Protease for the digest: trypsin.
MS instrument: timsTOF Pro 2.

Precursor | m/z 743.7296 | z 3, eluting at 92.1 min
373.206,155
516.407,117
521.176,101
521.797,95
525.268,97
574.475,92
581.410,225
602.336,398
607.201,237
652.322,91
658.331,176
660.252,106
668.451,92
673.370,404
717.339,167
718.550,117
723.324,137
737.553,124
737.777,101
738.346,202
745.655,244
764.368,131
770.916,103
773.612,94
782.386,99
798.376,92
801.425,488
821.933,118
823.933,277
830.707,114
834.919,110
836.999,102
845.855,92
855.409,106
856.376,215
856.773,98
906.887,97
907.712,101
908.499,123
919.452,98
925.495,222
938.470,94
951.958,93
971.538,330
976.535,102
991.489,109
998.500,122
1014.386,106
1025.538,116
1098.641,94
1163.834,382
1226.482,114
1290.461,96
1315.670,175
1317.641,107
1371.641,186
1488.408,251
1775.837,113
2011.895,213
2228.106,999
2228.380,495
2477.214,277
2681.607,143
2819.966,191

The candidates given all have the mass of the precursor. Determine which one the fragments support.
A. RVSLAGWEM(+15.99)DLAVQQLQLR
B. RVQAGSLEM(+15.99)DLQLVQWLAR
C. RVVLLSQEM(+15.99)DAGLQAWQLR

The answer is C, RVVLLSQEM(+15.99)DAGLQAWQLR.

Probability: 99%
Annotation: y6 801.425 | y5 673.370 | y4 602.336 | y8 971.538 | b5 581.410 | b12^2+ 658.331 | b12 1315.670 | y12^2+ 717.339 | b8-NH3 908.499 | y9-NH3 1025.538 | y9^2+ 521.797 | b6 668.451